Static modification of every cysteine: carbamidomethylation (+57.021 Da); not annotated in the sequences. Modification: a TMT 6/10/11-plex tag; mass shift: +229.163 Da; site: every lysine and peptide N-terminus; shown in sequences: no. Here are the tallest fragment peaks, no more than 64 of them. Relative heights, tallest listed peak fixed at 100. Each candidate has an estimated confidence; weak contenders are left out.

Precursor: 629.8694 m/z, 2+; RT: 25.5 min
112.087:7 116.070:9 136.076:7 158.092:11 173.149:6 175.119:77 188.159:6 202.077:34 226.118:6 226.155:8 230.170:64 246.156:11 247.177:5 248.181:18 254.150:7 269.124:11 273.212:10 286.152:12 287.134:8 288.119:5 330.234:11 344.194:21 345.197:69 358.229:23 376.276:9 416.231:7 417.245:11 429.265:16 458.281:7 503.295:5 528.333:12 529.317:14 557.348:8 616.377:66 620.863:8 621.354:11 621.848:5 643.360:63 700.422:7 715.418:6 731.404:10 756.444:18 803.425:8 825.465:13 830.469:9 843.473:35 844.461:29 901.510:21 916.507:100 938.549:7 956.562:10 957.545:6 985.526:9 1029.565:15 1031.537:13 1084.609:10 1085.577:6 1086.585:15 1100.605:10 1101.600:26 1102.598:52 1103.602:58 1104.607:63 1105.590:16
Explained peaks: 175.119 (y1 +R), 503.295 (y4 +SLQ), 616.377 (y5 +L), 731.404 (y6 +D), 830.469 (y7 +V), 901.510 (y8 +A), 358.229 (b1 +Q), 429.265 (b2 +A), 528.333 (b3 +V), 643.360 (b4 +D), 756.444 (b5 +L), 843.473 (b6 +S), 956.562 (b7 +L), 1084.609 (b8 +Q), 158.092 (y1-NH3), 286.152 (y2-NH3), 825.465 (b6-H2O), 938.549 (b7-H2O), 330.234 (a1), 620.863 (p-H2O²⁺), 621.354 (p-NH3²⁺), 112.087 (immonium R-NH3), 230.170 (cleaved tag)
Putative peptide: QAVDLSLQR
Posterior probability: 0.99
PTMs: only the fixed ones
Chemical formula: C51[13C]4H96N15[15N]O17
Calculated mass: 1257.7244 Da
Protein: Aldo/keto reductase (EG352_06045, A0A5R9PSG5)
Order not shown by the fragments: none

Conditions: Source species: Chryseobacterium sp. P567. Conditions of this sample: strain: WX1; material: cells; time: 24 h; medium: doxycycline degradation medium. Cleaved with trypsin. Peptides were fragmented with HCD and the spectra were recorded on Orbitrap Exploris 480.